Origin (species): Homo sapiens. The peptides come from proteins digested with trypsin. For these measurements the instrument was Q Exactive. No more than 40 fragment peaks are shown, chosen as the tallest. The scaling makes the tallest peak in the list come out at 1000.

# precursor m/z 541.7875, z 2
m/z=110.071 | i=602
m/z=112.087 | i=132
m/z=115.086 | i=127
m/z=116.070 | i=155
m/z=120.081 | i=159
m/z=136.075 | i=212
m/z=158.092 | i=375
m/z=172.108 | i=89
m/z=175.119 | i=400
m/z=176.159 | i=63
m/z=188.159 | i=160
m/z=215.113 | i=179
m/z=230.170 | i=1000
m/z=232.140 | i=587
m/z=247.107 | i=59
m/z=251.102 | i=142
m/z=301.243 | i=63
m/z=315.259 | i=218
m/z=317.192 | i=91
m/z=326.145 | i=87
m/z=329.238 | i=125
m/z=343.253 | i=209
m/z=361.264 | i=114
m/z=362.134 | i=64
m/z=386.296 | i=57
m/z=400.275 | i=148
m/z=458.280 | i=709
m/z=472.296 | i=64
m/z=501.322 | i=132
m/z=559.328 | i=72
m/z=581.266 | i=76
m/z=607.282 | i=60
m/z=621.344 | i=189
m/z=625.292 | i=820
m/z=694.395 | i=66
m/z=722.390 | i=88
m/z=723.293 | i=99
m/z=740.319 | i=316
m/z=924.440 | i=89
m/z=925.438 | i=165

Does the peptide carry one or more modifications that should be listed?
Yes, the peptide carries a TMT 6/10/11-plex tag on the N-terminus.

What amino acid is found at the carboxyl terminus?
Arginine, symbol R.

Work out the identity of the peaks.
immonium R-NH3: 112.087
immonium Y: 136.075
y1-NH3: 158.092
y1: 175.119
y2-NH3: 215.113
intact tag: 230.170
y2: 232.140
a1: 315.259
b1: 343.253
b2: 472.296
b3: 559.328
a4: 694.395
b4: 722.390
y6-NH3: 723.293
y6: 740.319

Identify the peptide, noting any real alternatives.
- [TMT6plex]-IESYEGR, probability 0.99